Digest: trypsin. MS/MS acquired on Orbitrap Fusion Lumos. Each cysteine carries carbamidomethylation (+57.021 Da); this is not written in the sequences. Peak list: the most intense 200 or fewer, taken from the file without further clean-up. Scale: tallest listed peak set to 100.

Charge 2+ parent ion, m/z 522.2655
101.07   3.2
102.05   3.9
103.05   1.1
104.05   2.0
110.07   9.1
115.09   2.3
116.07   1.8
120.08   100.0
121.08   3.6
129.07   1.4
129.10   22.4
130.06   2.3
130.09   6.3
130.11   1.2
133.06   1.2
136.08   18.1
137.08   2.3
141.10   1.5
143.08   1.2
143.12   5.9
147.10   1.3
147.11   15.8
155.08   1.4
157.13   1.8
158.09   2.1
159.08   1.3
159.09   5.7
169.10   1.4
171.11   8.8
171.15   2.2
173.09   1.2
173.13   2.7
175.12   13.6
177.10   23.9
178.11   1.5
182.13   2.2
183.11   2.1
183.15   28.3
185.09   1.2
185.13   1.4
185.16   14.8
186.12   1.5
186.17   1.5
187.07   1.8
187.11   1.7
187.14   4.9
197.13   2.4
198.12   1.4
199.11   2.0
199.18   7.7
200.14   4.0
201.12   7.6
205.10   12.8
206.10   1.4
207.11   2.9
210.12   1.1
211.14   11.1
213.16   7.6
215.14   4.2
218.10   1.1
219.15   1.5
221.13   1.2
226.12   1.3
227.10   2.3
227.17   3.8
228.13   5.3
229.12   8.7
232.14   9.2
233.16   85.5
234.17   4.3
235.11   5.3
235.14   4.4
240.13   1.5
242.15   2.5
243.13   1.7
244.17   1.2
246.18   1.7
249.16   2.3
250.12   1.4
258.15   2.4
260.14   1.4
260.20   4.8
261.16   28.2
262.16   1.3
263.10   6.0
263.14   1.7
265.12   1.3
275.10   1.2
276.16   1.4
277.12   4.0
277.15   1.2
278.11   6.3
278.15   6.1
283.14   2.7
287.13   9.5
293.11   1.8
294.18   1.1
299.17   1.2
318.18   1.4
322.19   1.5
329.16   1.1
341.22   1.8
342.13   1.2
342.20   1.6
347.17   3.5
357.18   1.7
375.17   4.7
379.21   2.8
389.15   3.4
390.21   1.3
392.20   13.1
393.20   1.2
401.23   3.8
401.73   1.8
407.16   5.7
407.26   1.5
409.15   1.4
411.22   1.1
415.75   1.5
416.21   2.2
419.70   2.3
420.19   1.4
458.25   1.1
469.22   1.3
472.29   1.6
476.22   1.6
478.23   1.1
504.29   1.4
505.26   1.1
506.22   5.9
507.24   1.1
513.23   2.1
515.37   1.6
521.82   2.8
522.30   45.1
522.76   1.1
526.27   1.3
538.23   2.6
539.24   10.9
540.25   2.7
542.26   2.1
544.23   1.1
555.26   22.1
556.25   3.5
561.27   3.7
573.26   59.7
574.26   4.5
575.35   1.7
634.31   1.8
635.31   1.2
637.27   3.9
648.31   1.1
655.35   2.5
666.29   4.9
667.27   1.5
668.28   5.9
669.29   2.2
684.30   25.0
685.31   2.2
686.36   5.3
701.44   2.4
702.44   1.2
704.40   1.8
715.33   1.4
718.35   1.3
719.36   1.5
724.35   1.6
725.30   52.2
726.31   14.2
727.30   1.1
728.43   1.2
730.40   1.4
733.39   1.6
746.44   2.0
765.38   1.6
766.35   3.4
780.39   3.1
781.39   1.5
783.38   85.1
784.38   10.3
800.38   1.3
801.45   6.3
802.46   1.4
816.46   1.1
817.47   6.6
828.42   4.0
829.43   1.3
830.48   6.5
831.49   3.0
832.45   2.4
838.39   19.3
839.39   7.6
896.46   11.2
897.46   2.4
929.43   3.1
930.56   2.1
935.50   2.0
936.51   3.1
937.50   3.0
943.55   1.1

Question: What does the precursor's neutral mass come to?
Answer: Neutral mass = 2 × (m/z − 1.00728) = 1042.516 Da.

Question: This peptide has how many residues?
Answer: 8 residues.

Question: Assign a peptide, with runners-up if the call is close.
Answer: FLVEYNMK (prob. 99%)

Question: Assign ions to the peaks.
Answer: 102.05 [imm. E] | 104.05 [imm. M] | 120.08 [imm. F] | 121.08 [imm. F M+1] | 129.10 [y1-H2O] | 130.09 [y1-NH3] | 130.11 [y1-H2O M+1] | 136.08 [imm. Y] | 137.08 [imm. Y M+1] | 147.11 [y1] | 185.16 [int. LV-CO] | 186.17 [int. LV-CO M+1] | 201.12 [int. VE-CO] | 213.16 [int. LV] | 229.12 [int. VE] | 233.16 [a2] | 234.17 [a2 M+1] | 250.12 [int. YN-CO] | 260.14 [y2-H2O] | 261.16 [b2] | 262.16 [b2 M+1] | 265.12 [int. EY-CO] | 275.10 [int. EY-H2O] | 278.11 [int. YN] | 278.15 [y2] | 293.11 [int. EY] | 342.20 [int. LVE] | 375.17 [y3-NH3] | 389.15 [int. EYN-H2O] | 392.20 [y3] | 407.16 [int. EYN] | 409.15 [int. YNM] | 505.26 [int. LVEY] | 506.22 [int. VEYN] | 538.23 [y4-NH3] | 555.26 [y4] | 634.31 [b5-H2O] | 666.29 [y5-H2O] | 667.27 [y5-NH3] | 684.30 [y5] | 685.31 [y5 M+1] | 896.46 [y7] | 897.46 [y7 M+1]

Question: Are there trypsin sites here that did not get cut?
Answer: The peptide contains none.

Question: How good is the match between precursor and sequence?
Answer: From the calculated m/z, 522.2652, an error of +0.7 ppm follows.

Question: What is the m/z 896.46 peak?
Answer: For m/z 896.46, the assignment is y7: the last 7 residues (LVEYNMK), charge 1+.